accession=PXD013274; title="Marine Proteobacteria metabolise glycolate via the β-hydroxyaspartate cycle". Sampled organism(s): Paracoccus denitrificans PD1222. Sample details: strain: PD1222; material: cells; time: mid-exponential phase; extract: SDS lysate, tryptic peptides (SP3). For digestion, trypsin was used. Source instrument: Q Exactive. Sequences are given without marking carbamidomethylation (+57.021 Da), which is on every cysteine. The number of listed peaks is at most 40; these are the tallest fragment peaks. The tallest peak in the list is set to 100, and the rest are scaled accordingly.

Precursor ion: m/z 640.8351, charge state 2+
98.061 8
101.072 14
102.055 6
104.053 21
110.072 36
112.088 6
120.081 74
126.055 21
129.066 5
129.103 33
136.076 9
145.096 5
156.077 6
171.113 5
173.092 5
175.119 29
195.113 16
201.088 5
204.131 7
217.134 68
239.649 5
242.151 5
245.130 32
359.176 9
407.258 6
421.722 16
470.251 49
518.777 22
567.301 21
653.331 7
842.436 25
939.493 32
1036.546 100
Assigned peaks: 175.119 is y1 +R; 842.436 is y7; 421.722 is y7 2+; 939.493 is y8 +P; 470.251 is y8 2+; 1036.546 is y9 +P; 518.777 is y9 2+; 567.301 is y10 2+ +P; 245.130 is b2 +FP; 217.134 is a2; 173.092 is int(AE-CO); 195.113 is int(PP); 201.088 is int(AE); 101.072 is imm. Q; 102.055 is imm. E; 112.088 is imm. R-NH3; 120.081 is imm. F
Putative IDs: {"FPPPPLAEQER": "almost certain"}
Chemical formula: C59H89N15O17; Matched intensity: 73%; Bond coverage: 5 of 10; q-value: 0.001; Organism: Paracoccus denitrificans